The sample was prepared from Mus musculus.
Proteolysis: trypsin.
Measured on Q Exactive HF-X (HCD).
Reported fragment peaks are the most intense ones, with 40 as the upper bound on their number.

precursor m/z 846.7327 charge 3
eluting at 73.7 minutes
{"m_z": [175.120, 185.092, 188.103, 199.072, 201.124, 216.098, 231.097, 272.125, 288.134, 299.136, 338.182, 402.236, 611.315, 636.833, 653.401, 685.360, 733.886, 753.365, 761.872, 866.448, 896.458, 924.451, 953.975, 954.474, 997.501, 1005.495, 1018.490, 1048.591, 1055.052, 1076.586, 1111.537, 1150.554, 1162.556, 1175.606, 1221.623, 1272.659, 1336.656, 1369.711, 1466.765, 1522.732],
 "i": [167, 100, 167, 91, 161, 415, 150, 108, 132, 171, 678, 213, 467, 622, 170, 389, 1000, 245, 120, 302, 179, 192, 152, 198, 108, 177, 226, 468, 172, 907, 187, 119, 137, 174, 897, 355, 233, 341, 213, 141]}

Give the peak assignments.
175.120: y1 +R
338.182: y2 +Y
924.451: y7
1221.623: y10 +PSL
611.315: y10²⁺
1336.656: y11 +D
1522.732: y12 +W
761.872: y12²⁺
896.458: y15²⁺ +VGL
953.975: y16²⁺ +D
1018.490: y17²⁺ +E
1111.537: y18²⁺ +W
216.098: b2 +NT
753.365: y12-NH3²⁺
199.072: b2-NH3
299.136: b3-H2O
188.103: a2
185.092: internal PS
201.124: internal SL
272.125: internal DVG
288.134: internal TW
954.474: y16²⁺ iso1

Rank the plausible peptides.
NTTWEDVGLWDPSLTKNQDYR, probability 0.99

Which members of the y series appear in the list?
y1, y2, y7, y10, y11, y12, y15, y16, y17 and y18.

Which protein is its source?
Activity-dependent neuroprotector homeobox protein (Adnp, Q9Z103), residues 50 to 70.